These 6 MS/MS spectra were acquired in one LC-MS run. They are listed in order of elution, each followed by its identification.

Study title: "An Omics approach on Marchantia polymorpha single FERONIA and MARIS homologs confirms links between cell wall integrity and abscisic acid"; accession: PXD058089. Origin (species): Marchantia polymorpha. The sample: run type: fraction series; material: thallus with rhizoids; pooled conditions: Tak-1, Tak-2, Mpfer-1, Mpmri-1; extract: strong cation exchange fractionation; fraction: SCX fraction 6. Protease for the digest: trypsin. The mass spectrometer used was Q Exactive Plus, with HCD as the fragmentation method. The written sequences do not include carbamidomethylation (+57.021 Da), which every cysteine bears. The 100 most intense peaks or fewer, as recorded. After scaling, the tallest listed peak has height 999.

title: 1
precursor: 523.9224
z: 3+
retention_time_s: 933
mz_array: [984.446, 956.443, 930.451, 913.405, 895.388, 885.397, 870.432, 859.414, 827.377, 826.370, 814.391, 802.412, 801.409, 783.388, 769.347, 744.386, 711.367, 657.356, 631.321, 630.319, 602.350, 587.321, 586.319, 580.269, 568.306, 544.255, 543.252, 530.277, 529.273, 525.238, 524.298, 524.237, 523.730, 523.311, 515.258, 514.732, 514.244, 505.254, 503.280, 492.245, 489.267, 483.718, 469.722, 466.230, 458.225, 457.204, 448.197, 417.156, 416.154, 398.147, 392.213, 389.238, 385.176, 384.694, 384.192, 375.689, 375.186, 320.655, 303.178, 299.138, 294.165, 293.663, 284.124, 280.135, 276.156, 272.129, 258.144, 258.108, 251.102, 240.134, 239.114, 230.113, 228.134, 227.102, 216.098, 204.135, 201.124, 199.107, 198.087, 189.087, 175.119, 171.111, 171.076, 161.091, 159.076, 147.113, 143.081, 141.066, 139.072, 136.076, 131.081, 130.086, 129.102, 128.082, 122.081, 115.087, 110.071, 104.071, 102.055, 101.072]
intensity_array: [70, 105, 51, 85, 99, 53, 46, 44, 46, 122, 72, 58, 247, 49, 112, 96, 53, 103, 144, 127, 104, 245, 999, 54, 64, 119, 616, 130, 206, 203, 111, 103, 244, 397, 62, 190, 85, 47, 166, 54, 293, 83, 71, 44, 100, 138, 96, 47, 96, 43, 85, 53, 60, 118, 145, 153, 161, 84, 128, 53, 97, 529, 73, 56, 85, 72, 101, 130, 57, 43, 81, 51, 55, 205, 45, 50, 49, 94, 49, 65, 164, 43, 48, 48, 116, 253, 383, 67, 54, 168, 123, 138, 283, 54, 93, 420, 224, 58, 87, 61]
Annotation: 147.113 -> y1; 204.135 -> y2; 392.213 -> y4; 489.267 -> y5; 586.319 -> y6; 293.663 -> y6 2+; 657.356 -> y7; 744.386 -> y8; 801.409 -> y9; 930.451 -> y10; 543.252 -> b4; 272.129 -> b4 2+; 320.655 -> b5 2+; 769.347 -> b6; 385.176 -> b6 2+; 826.370 -> b7; 913.405 -> b8; 457.204 -> b8 2+; 984.446 -> b9; 129.102 -> y1-H2O; 130.086 -> y1-NH3; 375.186 -> y4-NH3; 568.306 -> y6-H2O; 505.254 -> y11-H2O 2+; 895.388 -> b8-H2O; 448.197 -> b8-H2O 2+; 483.718 -> b9-H2O 2+; 102.055 -> a1; 515.258 -> a4; 956.443 -> a9; 131.081 -> internal-SA-CO; 141.066 -> internal-SA-H2O; 159.076 -> internal-SA; 161.091 -> internal-ST-CO; 171.076 -> internal-ST-H2O; 189.087 -> internal-ST; 198.087 -> internal-GSA-H2O; 199.107 -> internal-PE-CO; 216.098 -> internal-GSA; 227.102 -> internal-PE; 230.113 -> internal-EQ-CO; 258.108 -> internal-EQ; 284.124 -> internal-PEG; 101.072 -> imm(Q); 294.165 -> y6 2+ isotope; 544.255 -> b4 isotope; 587.321 -> y6 isotope; 802.412 -> y9 isotope; 827.377 -> b7 isotope
ID: EREQPEGSAPPSTGK (0.99)
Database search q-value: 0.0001

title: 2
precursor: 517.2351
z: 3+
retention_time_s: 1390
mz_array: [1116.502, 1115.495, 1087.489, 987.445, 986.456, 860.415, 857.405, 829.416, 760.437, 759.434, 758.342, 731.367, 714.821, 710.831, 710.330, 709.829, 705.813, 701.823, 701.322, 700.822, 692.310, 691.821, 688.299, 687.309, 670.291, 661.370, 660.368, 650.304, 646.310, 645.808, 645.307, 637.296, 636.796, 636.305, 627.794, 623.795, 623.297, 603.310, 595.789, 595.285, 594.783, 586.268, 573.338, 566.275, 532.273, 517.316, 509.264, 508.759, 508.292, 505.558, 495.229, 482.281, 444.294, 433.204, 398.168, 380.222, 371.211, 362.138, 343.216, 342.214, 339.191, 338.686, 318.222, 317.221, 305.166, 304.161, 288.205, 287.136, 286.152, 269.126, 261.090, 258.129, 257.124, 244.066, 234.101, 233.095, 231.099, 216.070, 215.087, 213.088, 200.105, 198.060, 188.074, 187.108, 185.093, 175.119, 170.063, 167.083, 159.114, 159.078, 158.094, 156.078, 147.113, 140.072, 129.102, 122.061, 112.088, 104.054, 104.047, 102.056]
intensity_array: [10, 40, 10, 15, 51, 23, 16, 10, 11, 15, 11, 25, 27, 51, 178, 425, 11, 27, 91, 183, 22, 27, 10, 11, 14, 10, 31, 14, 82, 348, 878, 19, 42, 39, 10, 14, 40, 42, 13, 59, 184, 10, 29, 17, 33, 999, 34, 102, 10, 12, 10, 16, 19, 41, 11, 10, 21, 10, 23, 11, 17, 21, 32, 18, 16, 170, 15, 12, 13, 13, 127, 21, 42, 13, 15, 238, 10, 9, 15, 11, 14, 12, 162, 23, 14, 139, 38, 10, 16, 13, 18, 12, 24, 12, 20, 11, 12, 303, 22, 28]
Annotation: 175.119 -> y1; 304.161 -> y2; 433.204 -> y3; 532.273 -> y4; 603.310 -> y5; 731.367 -> y6; 860.415 -> y7; 508.759 -> y8 2+; 566.275 -> y9 2+; 594.783 -> y10 2+; 645.307 -> y11 2+; 709.829 -> y12 2+; 261.090 -> b2; 362.138 -> b3; 688.299 -> b12 2+; 158.094 -> y1-NH3; 286.152 -> y2-H2O; 287.136 -> y2-NH3; 586.268 -> y10-NH3 2+; 636.305 -> y11-H2O 2+; 636.796 -> y11-NH3 2+; 700.822 -> y12-H2O 2+; 233.095 -> a2; 159.078 -> internal-TG; 200.105 -> internal-QA; 213.088 -> internal-ET-H2O; 231.099 -> internal-ET; 102.056 -> imm(E); 104.054 -> imm(M); 112.088 -> imm(R-NH3); 234.101 -> a2 isotope; 305.166 -> y2 isotope; 509.264 -> y8 2+ isotope; 595.285 -> y10 2+ isotope; 595.789 -> y10 2+ 2nd isotope; 637.296 -> y11-NH3 2+ isotope; 645.808 -> y11 2+ isotope; 646.310 -> y11 2+ 2nd isotope; 701.322 -> y12-H2O 2+ isotope; 701.823 -> y12-H2O 2+ 2nd isotope; 710.330 -> y12 2+ isotope; 710.831 -> y12 2+ 2nd isotope
ID: METGDREQAVEER (0.99)
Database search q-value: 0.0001
Organism: Marchantia polymorpha

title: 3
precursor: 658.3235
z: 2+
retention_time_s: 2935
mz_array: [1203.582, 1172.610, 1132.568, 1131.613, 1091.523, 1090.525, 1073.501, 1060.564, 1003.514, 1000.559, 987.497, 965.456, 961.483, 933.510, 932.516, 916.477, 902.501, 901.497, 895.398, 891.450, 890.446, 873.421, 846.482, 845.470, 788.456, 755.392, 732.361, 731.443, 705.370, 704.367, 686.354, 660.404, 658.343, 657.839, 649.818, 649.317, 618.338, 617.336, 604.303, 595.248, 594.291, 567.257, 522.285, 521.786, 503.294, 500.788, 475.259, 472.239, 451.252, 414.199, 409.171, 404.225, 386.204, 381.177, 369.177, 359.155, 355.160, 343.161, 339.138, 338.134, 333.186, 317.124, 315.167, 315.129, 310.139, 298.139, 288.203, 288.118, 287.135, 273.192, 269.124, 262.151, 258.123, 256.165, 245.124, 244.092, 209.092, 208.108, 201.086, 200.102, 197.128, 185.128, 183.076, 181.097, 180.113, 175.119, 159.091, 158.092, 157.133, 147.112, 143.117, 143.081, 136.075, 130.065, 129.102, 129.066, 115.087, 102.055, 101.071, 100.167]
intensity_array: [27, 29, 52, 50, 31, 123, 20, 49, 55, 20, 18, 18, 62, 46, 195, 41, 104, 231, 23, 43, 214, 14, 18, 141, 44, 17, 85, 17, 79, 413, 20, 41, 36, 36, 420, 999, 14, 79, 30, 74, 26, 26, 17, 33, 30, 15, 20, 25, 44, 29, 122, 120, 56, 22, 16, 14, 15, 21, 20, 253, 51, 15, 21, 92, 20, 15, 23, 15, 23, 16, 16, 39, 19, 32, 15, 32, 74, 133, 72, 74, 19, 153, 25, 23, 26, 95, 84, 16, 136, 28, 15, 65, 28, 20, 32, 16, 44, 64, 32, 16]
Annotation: 175.119 -> y1; 262.151 -> y2; 333.186 -> y3; 404.225 -> y4; 503.294 -> y5; 617.336 -> y6; 704.367 -> y7; 890.446 -> y8; 961.483 -> y9; 1090.525 -> y10; 594.291 -> y11 2+; 355.160 -> b3; 158.092 -> y1-NH3; 245.124 -> y2-NH3; 686.354 -> y7-H2O; 873.421 -> y8-NH3; 472.239 -> y9-H2O 2+; 1073.501 -> y10-NH3; 208.108 -> b2-H2O; 209.092 -> b2-NH3; 338.134 -> b3-NH3; 409.171 -> b4-NH3; 595.248 -> b5-NH3; 895.398 -> b8-NH3; 101.071 -> a1; 649.317 -> parent-H2O 2+; 115.087 -> internal-AA-CO; 143.081 -> internal-AA; 183.076 -> internal-EA-H2O; 201.086 -> internal-EA; 258.123 -> internal-AW; 298.139 -> internal-PEA; 102.055 -> imm(E); 159.091 -> imm(W); 339.138 -> b3-NH3 isotope; 618.338 -> y6 isotope; 649.818 -> parent-H2O 2+ isotope; 705.370 -> y7 isotope; 891.450 -> y8 isotope; 1091.523 -> y10 isotope
ID: QPEAWSNVAASR (0.99)
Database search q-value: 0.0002
Probable co-eluting peptide: IAESAIQEATQR [z=2] - 185.128 -> b2; 475.259 -> y4; 604.303 -> y5; 732.361 -> y6; 916.477 -> y8; 1003.514 -> y9

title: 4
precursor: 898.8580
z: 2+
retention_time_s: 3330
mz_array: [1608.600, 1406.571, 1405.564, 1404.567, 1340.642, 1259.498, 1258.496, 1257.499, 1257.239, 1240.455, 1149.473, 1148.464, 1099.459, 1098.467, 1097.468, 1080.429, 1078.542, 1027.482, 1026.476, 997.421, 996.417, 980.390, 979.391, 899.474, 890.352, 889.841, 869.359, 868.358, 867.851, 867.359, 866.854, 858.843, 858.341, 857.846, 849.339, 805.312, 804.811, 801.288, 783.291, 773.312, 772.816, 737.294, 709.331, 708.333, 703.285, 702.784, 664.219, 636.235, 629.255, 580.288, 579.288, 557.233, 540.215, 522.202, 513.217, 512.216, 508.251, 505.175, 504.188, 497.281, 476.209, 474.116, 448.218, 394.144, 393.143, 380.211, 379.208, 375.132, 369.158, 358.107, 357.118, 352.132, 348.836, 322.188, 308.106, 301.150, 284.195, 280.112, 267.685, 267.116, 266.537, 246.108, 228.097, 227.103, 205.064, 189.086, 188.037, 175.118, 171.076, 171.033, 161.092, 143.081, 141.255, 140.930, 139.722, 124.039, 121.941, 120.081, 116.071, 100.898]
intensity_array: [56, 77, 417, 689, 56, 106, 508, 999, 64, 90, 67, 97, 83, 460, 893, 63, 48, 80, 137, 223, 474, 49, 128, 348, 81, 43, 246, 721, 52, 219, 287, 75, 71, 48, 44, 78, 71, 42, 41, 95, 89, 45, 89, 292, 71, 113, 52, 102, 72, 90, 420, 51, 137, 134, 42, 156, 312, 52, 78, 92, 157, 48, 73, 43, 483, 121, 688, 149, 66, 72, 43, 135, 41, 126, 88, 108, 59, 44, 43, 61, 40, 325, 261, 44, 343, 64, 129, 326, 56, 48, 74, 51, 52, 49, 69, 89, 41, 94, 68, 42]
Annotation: 175.118 -> y1; 322.188 -> y2; 379.208 -> y3; 508.251 -> y4; 579.288 -> y5; 708.333 -> y6; 868.358 -> y7; 996.417 -> y8; 1097.468 -> y9; 1257.499 -> y10; 629.255 -> y10 2+; 1404.567 -> y11; 702.784 -> y11 2+; 1608.600 -> y13; 804.811 -> y13 2+; 189.086 -> b2; 246.108 -> b3; 393.143 -> b4; 540.215 -> b5; 801.288 -> b7; 979.391 -> y8-NH3; 1080.429 -> y9-NH3; 1240.455 -> y10-NH3; 772.816 -> y13-CH4SO 2+; 171.076 -> b2-H2O; 228.097 -> b3-H2O; 375.132 -> b4-H2O; 522.202 -> b5-H2O; 737.294 -> b7-CH4SO; 161.092 -> a2; 512.216 -> a5; 866.854 -> parent-CH4SO 2+; 889.841 -> parent-H2O 2+; 890.352 -> parent-NH3 2+; 205.064 -> internal-GM[+15.9949]; 280.112 -> internal-FC-CO; 308.106 -> internal-FC; 352.132 -> internal-GM[+15.9949]F; 120.081 -> imm(F); 380.211 -> y3 isotope; 394.144 -> b4 isotope; 513.217 -> a5 isotope; 580.288 -> y5 isotope; 703.285 -> y11 2+ isotope; 709.331 -> y6 isotope; 773.312 -> y13-CH4SO 2+ isotope; 805.312 -> y13 2+ isotope; 867.359 -> parent-CH4SO 2+ isotope; 869.359 -> y7 isotope; 980.390 -> y8-NH3 isotope; 997.421 -> y8 isotope; 1098.467 -> y9 isotope; 1258.496 -> y10 isotope; 1259.498 -> y10 2nd isotope; 1405.564 -> y11 isotope; 1406.571 -> y11 2nd isotope
ID: STGM[+15.9949]FCTQCEAEGFR (0.99)
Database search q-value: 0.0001
Organism: Marchantia polymorpha

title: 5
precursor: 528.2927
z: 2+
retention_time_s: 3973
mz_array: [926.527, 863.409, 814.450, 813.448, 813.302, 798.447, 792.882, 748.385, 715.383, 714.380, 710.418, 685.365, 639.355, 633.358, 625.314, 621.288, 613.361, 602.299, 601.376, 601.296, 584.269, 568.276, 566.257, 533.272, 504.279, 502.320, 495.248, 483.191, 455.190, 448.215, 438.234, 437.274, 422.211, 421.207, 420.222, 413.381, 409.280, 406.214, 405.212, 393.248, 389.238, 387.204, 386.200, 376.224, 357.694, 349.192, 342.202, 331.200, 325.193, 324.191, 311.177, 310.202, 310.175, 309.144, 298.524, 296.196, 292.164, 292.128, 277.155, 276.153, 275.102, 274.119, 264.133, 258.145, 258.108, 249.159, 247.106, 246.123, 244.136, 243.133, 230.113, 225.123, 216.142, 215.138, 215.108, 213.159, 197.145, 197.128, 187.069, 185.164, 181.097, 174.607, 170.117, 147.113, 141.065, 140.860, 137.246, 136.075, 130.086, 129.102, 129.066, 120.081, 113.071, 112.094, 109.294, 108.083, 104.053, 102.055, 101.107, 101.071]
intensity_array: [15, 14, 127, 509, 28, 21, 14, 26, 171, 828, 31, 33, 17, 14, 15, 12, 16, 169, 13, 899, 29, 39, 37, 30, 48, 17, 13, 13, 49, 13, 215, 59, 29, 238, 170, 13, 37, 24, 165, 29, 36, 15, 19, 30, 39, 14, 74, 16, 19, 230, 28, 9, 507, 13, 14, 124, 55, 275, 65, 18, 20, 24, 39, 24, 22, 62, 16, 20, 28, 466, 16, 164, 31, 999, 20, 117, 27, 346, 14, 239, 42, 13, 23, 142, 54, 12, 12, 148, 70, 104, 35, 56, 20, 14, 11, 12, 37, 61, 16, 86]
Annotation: 147.113 -> y1; 310.175 -> y2; 438.234 -> y3; 601.296 -> y4; 714.380 -> y5; 357.694 -> y5 2+; 813.448 -> y6; 926.527 -> y7; 243.133 -> b2; 342.202 -> b3; 129.102 -> y1-H2O; 130.086 -> y1-NH3; 292.164 -> y2-H2O; 420.222 -> y3-H2O; 421.207 -> y3-NH3; 584.269 -> y4-NH3; 225.123 -> b2-H2O; 324.191 -> b3-H2O; 437.274 -> b4-H2O; 102.055 -> a1; 215.138 -> a2; 185.164 -> internal-LV-CO; 213.159 -> internal-LV; 249.159 -> internal-LY-CO; 264.133 -> internal-YQ-CO; 277.155 -> internal-LY; 292.128 -> internal-YQ; 376.224 -> internal-VLY; 405.212 -> internal-LYQ; 455.190 -> internal-YQY; 504.279 -> internal-VLYQ; 568.276 -> internal-LYQY; 101.071 -> imm(Q); 101.107 -> imm(K); 136.075 -> imm(Y); 216.142 -> a2 isotope; 244.136 -> b2 isotope; 311.177 -> y2 isotope; 325.193 -> b3-H2O isotope; 406.214 -> internal-LYQ isotope; 422.211 -> y3-NH3 isotope; 602.299 -> y4 isotope; 715.383 -> y5 isotope; 814.450 -> y6 isotope
ID: ELVLYQYK (0.99)
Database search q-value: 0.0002
Probable co-eluting peptide: KAADFSTDDMILEK [z=3] - 276.153 -> y2; 386.200 -> b4; 389.238 -> y3; 502.320 -> y4; 533.272 -> b5; 633.358 -> y5; 748.385 -> y6

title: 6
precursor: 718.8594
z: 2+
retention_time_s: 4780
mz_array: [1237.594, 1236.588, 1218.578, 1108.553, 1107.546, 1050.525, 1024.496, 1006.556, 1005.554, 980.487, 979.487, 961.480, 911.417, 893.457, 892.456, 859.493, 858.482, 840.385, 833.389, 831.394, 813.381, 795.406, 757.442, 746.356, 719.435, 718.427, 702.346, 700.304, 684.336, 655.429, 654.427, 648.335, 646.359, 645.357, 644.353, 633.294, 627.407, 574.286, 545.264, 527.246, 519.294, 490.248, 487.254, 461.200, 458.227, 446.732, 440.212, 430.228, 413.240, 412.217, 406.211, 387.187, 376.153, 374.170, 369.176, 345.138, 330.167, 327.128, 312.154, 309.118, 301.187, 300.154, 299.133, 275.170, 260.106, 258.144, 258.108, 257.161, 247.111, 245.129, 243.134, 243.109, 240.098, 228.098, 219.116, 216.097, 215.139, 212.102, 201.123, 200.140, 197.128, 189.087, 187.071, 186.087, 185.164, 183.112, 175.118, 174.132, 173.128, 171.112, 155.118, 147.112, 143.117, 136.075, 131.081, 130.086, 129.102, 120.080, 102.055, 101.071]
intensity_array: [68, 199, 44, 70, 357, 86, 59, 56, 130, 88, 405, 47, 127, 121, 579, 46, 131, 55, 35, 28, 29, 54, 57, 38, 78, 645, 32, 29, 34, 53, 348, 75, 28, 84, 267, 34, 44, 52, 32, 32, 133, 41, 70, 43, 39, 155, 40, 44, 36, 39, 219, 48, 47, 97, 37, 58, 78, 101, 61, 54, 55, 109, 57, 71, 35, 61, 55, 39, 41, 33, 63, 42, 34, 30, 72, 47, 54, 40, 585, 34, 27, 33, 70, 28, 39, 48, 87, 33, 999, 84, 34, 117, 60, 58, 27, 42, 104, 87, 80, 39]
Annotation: 147.112 -> y1; 275.170 -> y2; 406.211 -> y3; 519.294 -> y4; 648.335 -> y5; 795.406 -> y6; 892.456 -> y7; 446.732 -> y7 2+; 979.487 -> y8; 490.248 -> y8 2+; 1050.525 -> y9; 1107.546 -> y10; 1236.588 -> y11; 201.123 -> b2; 330.167 -> b3; 387.187 -> b4; 458.227 -> b5; 129.102 -> y1-H2O; 130.086 -> y1-NH3; 257.161 -> y2-H2O; 258.144 -> y2-NH3; 961.480 -> y8-H2O; 1218.578 -> y11-H2O; 183.112 -> b2-H2O; 312.154 -> b3-H2O; 369.176 -> b4-H2O; 440.212 -> b5-H2O; 527.246 -> b6-H2O; 173.128 -> a2; 430.228 -> a5; 187.071 -> internal-EG; 215.139 -> internal-LE-CO; 216.097 -> internal-GAS; 240.098 -> internal-EGA-H2O; 243.134 -> internal-LE; 245.129 -> internal-PF; 258.108 -> internal-EGA; 260.106 -> internal-MQ; 300.154 -> internal-LEG; 345.138 -> internal-EGAS; 374.170 -> internal-PFE; 461.200 -> internal-SPFE; 487.254 -> internal-PFEI; 746.356 -> internal-PFEIMQ; 101.071 -> imm(Q); 102.055 -> imm(E); 120.080 -> imm(F); 174.132 -> a2 isotope; 893.457 -> y7 isotope; 980.487 -> y8 isotope; 1108.553 -> y10 isotope; 1237.594 -> y11 isotope
ID: SLEGASPFEIMQK (0.99)
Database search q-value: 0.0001
Organism: Marchantia polymorpha